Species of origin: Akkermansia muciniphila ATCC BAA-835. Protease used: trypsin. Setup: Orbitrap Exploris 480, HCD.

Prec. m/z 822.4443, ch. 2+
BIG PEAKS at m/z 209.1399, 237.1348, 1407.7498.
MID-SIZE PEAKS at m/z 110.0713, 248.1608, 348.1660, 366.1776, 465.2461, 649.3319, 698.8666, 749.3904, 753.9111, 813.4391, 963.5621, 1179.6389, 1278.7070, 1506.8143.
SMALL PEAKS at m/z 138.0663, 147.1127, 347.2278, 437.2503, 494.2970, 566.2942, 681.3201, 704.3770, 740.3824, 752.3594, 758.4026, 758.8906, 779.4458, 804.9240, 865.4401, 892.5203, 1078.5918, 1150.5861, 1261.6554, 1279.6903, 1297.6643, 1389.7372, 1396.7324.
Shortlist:
  HVEVTDAIREFVTK (prob. 0.99)
Modifications: none; Precursor error: +3.8 ppm; Cleavages seen: 12 of 13; Source protein: Ribosome hibernation promoting factor (Amuc_0999, B2UQU2); Location: 16-29; Species: Akkermansia muciniphila; Measured neutral mass: 1642.874 Da; Residues whose order the peaks leave open: R9-E10
Interpreted peaks: 110.0713 imm H, 147.1127 y(1), 209.1399 a(2), 237.1348 b(2), 248.1608 y(2), 347.2278 y(3), 348.1660 b(3)-H2O, 366.1776 b(3), 437.2503 a(4), 465.2461 b(4), 494.2970 y(4), 566.2942 b(5), 649.3319 b(11)++, 681.3201 b(6), 698.8666 b(12)++, 704.3770 y(12)++, 740.3824 b(13)-H2O++, 749.3904 b(13)++, 752.3594 b(7), 753.9111 y(13)++, 779.4458 y(6), 813.4391 parent-H2O++, 865.4401 b(8), 892.5203 y(7), 963.5621 y(8), 1078.5918 y(9), 1150.5861 b(10), 1179.6389 y(10), 1278.7070 y(11), 1297.6643 b(11), 1389.7372 y(12)-H2O, 1396.7324 b(12), 1407.7498 y(12), 1506.8143 y(13)